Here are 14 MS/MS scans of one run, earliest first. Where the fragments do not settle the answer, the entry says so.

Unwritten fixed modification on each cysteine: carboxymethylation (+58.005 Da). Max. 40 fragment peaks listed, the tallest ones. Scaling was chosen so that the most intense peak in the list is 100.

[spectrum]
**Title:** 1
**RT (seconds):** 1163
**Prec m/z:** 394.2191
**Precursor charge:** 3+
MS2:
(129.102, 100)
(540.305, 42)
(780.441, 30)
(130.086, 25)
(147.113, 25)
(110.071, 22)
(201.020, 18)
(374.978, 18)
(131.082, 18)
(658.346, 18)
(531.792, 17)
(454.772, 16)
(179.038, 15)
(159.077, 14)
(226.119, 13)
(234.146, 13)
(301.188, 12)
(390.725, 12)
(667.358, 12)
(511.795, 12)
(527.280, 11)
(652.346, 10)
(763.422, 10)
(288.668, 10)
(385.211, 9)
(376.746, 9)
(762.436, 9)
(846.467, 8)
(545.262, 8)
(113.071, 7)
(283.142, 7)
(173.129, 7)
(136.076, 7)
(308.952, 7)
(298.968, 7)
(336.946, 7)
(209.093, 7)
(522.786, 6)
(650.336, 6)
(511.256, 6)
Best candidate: TGNKIRYNSK, very strong, 99%
Annotation: 129.102 y1-H2O, 130.086 y1-NH3, 131.082 a2, 136.076 Y immonium, 147.113 y1, 159.077 b2, 234.146 y2, 390.725 y6^2, 454.772 y7^2, 511.256 y4, 511.795 y8^2, 531.792 y9-NH3^2, 540.305 y9^2, 650.336 y5-NH3, 667.358 y5, 762.436 y6-H2O, 763.422 y6-NH3, 780.441 y6

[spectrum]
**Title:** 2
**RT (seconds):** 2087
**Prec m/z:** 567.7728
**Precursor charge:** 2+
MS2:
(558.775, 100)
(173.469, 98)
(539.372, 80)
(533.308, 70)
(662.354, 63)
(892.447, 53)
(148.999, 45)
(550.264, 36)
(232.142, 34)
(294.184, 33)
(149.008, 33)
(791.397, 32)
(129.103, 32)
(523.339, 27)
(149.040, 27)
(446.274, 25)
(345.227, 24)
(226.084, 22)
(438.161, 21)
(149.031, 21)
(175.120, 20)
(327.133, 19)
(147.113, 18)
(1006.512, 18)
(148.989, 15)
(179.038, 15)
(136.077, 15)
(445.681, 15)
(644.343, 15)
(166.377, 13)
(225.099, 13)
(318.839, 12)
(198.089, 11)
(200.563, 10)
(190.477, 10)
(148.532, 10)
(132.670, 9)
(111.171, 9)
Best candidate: QNTEESTIGR, very strong, 99%
Protein: Zinc transporter ZIP10 (SLC39A10, Q9ULF5)
Annotation: 175.120 y1, 225.099 b2-H2O, 226.084 b2-NH3, 232.142 y2, 327.133 b3-NH3, 345.227 y3, 446.274 y4, 533.308 y5, 558.775 precursor-H2O^2, 644.343 y6-H2O, 662.354 y6, 791.397 y7, 892.447 y8

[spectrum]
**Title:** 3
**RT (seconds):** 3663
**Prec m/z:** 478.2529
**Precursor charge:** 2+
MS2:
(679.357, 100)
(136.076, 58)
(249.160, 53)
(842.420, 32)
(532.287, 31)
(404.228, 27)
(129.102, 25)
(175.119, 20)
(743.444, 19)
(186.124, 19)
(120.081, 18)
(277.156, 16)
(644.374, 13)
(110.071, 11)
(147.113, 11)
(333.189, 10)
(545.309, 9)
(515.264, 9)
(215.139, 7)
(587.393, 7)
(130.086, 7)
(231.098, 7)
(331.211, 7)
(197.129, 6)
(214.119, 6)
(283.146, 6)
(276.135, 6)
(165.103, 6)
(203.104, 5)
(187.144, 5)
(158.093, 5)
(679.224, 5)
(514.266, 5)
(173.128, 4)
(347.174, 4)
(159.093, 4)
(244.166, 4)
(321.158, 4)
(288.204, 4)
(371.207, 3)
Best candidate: IYFQAASR, very strong, 99%
Protein: Receptor-type tyrosine-protein phosphatase mu (PTPRM, P28827)
Annotation: 120.081 F immonium, 136.076 Y immonium, 158.093 y1-NH3, 175.119 y1, 249.160 a2, 276.135 int. FQ, 277.156 b2, 333.189 y3, 347.174 int. FQA, 404.228 y4, 515.264 y5-NH3, 532.287 y5, 679.357 y6, 842.420 y7

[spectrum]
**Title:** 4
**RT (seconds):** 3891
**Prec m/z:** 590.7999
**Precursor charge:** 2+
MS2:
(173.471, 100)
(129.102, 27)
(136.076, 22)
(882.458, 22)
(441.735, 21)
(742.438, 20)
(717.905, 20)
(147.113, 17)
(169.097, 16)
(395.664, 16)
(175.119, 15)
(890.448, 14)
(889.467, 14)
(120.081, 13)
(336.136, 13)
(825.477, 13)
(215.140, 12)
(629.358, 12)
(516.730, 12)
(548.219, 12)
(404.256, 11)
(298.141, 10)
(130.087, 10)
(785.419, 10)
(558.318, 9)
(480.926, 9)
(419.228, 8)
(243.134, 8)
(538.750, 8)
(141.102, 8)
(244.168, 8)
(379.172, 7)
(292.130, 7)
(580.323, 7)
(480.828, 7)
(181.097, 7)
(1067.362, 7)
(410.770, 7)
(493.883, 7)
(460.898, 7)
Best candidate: YQM[Oxidation]LAFVHR, very strong, 99%
Protein: ARF GTPase-activating protein GIT2 (GIT2, Q14161)
Annotation: 120.081 F immonium, 136.076 Y immonium, 175.119 y1, 292.130 b2, 558.318 y4, 629.358 y5, 742.438 y6, 825.477 y7-CH4SO, 889.467 y7

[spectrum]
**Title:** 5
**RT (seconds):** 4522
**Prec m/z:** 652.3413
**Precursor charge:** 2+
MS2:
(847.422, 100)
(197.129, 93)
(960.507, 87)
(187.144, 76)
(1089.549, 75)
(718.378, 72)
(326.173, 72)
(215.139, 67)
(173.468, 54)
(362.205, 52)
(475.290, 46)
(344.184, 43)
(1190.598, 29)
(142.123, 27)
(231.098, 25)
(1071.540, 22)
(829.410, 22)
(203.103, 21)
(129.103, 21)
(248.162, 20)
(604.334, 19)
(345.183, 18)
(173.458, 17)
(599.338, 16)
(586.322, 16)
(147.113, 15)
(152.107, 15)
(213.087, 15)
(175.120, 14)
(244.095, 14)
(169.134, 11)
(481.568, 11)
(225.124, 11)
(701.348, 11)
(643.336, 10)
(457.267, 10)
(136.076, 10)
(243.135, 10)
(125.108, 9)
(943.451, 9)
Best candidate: LTELENELNTK, very strong, 99%
Protein: Afadin (AFDN, P55196)
Annotation: 129.103 y1-H2O, 147.113 y1, 187.144 a2, 197.129 b2-H2O, 203.103 int. TE-CO, 213.087 int. TE-H2O, 215.139 b2, 225.124 int. EL-H2O, 231.098 int. TE, 243.135 int. EL, 244.095 int. EN, 248.162 y2, 326.173 b3-H2O, 344.184 b3, 345.183 y3-NH3, 362.205 y3, 457.267 b4, 475.290 y4, 586.322 y5-H2O, 604.334 y5, 643.336 precursor-H2O^2, 701.348 y6-NH3, 718.378 y6, 847.422 y7, 960.507 y8, 1071.540 y9-H2O, 1089.549 y9, 1190.598 y10

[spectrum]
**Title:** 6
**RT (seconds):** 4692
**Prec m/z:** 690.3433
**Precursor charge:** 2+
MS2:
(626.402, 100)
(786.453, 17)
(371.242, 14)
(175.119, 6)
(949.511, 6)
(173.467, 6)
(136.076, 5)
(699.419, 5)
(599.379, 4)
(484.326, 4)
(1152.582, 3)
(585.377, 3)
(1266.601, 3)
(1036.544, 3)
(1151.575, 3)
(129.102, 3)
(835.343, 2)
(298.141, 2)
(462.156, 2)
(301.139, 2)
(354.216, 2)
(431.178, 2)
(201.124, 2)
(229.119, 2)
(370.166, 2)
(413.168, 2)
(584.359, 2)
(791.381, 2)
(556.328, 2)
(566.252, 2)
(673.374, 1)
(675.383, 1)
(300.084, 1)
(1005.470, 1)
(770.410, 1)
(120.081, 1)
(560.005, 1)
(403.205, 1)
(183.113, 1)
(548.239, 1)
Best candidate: LDDSKPSLFSDR, strong, 90%
Protein: Runt-related transcription factor 2 (RUNX2, Q13950)
Annotation: 120.081 F immonium, 175.119 y1, 201.124 a2, 229.119 b2, 413.168 b4-H2O, 431.178 b4, 949.511 y8, 1036.544 y9, 1151.575 y10, 1152.582 y10 isotope, 1266.601 y11

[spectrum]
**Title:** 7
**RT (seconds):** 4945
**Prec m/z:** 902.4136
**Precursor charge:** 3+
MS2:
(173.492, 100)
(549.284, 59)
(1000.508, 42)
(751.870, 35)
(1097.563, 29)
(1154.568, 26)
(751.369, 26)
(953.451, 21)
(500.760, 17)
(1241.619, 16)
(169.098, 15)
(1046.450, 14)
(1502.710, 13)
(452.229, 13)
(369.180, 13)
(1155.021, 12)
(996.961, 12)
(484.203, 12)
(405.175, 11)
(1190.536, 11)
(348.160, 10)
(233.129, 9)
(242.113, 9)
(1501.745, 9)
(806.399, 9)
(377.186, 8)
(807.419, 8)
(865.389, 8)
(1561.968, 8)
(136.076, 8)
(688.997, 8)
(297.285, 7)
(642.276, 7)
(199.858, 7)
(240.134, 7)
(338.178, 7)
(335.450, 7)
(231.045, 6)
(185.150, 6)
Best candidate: ASPAAEDASPSGYPYSGPPPPAYHYR, strong, 90%
Protein: USP6 N-terminal-like protein (USP6NL, Q92738)
Annotation: 136.076 Y immonium, 169.098 int. PA, 240.134 int. PAA, 242.113 int. PSG, 338.178 y2, 348.160 int. PYS, 369.180 int. PAAE, 452.229 y7^2, 484.203 int. PAAED, 500.760 y8^2, 549.284 y9^2, 642.276 b7, 751.369 y13^2, 751.870 y13^2 isotope, 806.399 y6, 953.451 y17^2, 996.961 y18^2, 1000.508 y8, 1097.563 y9, 1154.568 y10, 1241.619 y11, 1501.745 y13

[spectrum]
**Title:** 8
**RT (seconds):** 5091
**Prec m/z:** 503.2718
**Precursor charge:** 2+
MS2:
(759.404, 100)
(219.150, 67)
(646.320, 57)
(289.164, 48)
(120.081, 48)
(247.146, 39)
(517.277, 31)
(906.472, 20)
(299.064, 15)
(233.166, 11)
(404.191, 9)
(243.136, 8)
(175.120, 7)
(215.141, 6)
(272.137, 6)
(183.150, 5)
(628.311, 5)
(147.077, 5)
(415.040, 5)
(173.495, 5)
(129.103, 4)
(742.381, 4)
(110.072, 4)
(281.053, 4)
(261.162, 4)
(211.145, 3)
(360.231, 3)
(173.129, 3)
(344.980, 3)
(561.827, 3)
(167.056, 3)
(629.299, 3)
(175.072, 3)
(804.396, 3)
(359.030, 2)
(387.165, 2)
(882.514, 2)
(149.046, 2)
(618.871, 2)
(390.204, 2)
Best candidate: VFLEIDNR, very strong, 99%
Protein: Neurogenic locus notch homolog protein 2 (NOTCH2, Q04721)
Annotation: 120.081 F immonium, 175.120 y1, 215.141 int. LE-CO, 219.150 a2, 233.166 int. FL-CO, 243.136 int. LE, 247.146 b2, 261.162 int. FL, 272.137 y2-NH3, 289.164 y2, 360.231 b3, 387.165 y3-NH3, 390.204 int. FLE, 404.191 y3, 517.277 y4, 628.311 y5-H2O, 629.299 y5-NH3, 646.320 y5, 742.381 y6-NH3, 759.404 y6, 906.472 y7

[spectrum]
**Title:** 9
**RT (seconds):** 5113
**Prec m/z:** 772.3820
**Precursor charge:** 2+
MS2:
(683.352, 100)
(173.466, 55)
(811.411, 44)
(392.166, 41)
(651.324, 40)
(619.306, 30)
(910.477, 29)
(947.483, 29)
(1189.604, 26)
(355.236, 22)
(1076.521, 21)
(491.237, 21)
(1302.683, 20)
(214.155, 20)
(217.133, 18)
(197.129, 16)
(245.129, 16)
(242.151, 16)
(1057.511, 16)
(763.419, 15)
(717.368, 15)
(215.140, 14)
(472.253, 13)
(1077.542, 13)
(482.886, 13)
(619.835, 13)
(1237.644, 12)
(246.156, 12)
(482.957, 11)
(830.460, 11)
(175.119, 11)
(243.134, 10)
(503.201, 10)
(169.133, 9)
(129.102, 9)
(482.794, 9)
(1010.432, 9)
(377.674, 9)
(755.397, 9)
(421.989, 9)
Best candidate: LEPFM[Oxidation]VQPNPEAR, very strong, 99%
Protein: Tubby-related protein 3 (TULP3, O75386)
Annotation: 175.119 y1, 215.140 a2, 243.134 b2, 246.156 y2, 392.166 int. PFM[Oxidation], 472.253 y4, 491.237 int. PFM[Oxidation]V, 651.324 y11^2, 683.352 y6, 811.411 y7, 910.477 y8, 1057.511 y9, 1237.644 y11-CH4SO
Probable co-eluting peptide: QLLLESQSQLDAAK (2+), giving 242.151 b2, 355.236 b3, 947.483 y9, 1076.521 y10, 1189.604 y11

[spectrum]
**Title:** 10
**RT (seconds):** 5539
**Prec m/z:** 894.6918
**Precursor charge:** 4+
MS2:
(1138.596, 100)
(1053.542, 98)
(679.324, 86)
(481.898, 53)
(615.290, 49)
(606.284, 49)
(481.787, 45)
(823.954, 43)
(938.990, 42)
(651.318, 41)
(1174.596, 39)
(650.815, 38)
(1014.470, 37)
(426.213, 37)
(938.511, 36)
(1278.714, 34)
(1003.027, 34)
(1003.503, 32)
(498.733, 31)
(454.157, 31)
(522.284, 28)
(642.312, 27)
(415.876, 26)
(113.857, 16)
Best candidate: RVEHNQSYSQAGITETEWTSGSSKGGPLQALTR, weak, 60%
Annotation: 426.213 b7^2, 498.733 b8-H2O^2, 522.284 b4, 606.284 b10-H2O^2, 615.290 b10^2, 642.312 b11-NH3^2, 650.815 b11^2, 651.318 b11^2 isotope, 679.324 b12^2, 1003.027 y19^2, 1014.470 b8, 1053.542 y20^2, 1138.596 y22^2

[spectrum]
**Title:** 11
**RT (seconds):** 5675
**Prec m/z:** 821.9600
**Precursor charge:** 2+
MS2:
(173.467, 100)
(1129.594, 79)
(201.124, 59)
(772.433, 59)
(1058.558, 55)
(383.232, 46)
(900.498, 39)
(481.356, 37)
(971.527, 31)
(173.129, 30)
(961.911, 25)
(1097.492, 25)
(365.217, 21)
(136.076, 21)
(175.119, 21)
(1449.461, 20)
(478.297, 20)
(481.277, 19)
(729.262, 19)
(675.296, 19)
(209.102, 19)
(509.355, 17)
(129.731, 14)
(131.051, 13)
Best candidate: TVLSIASAQGNVEVVR, strong, 90%
Protein: Ankyrin repeat domain-containing protein 50 (ANKRD50, Q9ULJ7)
Annotation: 173.129 a2, 175.119 y1, 201.124 b2, 383.232 b4-H2O, 772.433 y7, 900.498 y8, 971.527 y9, 1058.558 y10, 1129.594 y11

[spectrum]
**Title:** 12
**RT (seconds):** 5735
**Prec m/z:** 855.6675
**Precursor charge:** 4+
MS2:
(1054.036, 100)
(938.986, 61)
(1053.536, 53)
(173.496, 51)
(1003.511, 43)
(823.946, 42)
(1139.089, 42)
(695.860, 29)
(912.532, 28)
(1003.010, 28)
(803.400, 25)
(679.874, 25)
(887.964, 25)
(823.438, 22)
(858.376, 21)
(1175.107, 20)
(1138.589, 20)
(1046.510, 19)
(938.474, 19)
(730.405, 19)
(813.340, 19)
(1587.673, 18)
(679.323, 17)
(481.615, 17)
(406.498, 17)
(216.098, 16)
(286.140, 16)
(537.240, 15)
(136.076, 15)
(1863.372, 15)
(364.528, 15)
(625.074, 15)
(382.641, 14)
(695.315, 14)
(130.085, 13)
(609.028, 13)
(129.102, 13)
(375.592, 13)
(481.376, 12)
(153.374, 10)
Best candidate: VEHNQSYSQAGITETEWTSGSSKGGPLQALTR, strong, 90%
Protein: Lamina-associated polypeptide 2, isoforms beta/gamma (TMPO, P42167)
Annotation: 136.076 Y immonium, 537.240 b9^2, 679.874 y14^2, 695.315 b6, 730.405 y15^2, 823.438 y16^2, 823.946 y16^2 isotope, 858.376 b7, 887.964 y17^2, 912.532 y9, 938.474 y18^2, 1003.010 y19^2, 1003.511 y19^2 isotope, 1053.536 y20^2, 1054.036 y20^2 isotope, 1138.589 y22^2, 1139.089 y22^2 isotope

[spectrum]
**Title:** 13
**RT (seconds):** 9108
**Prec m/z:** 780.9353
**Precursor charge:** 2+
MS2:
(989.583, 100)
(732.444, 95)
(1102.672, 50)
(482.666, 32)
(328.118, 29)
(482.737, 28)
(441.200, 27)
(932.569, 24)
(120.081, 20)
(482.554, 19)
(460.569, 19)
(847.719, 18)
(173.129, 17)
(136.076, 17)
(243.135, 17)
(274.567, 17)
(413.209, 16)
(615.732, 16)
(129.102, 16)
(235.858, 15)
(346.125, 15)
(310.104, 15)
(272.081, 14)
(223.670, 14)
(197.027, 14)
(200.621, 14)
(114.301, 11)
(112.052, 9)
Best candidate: EESILGSIPLLSFR, strong, 90%
Protein: Pleckstrin homology domain-containing family A member 6 (PLEKHA6, Q9Y2H5)
Annotation: 120.081 F immonium, 328.118 b3-H2O, 346.125 b3, 441.200 b4-H2O, 732.444 y6, 932.569 y8, 989.583 y9, 1102.672 y10

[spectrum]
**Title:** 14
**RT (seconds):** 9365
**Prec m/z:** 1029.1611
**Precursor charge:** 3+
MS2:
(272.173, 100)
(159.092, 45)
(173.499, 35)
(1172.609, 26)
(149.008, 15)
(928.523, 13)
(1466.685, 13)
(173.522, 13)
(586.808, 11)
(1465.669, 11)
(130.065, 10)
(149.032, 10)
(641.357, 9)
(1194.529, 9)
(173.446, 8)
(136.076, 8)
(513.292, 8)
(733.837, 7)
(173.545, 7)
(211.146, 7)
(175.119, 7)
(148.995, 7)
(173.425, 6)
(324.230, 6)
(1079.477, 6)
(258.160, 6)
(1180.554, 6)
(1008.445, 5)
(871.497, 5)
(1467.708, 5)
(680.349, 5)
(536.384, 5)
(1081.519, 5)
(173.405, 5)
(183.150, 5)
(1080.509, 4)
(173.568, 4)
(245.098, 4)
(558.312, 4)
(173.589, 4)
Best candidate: IPIIVGDYGPM[Oxidation]WVYPTSTFDCVVADPR, strong, 90%
Protein: Sorting nexin-9 (SNX9, Q9Y5X1)
Annotation: 136.076 Y immonium, 159.092 W immonium, 175.119 y1, 183.150 a2, 211.146 b2, 245.098 int. PM[Oxidation], 272.173 y2, 324.230 b3, 536.384 b5, 871.497 b8, 928.523 b9, 1172.609 b11, 1465.669 y13

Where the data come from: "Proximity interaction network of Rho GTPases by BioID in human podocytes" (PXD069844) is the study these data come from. Sample organism: Homo sapiens. The sample: material: immortalized podocytes, streptavidin pulldown; treatment: BioID bait Rac1; genotype: nucleotide-free mutant. The enzyme used for digestion was trypsin. Source instrument: Orbitrap Fusion.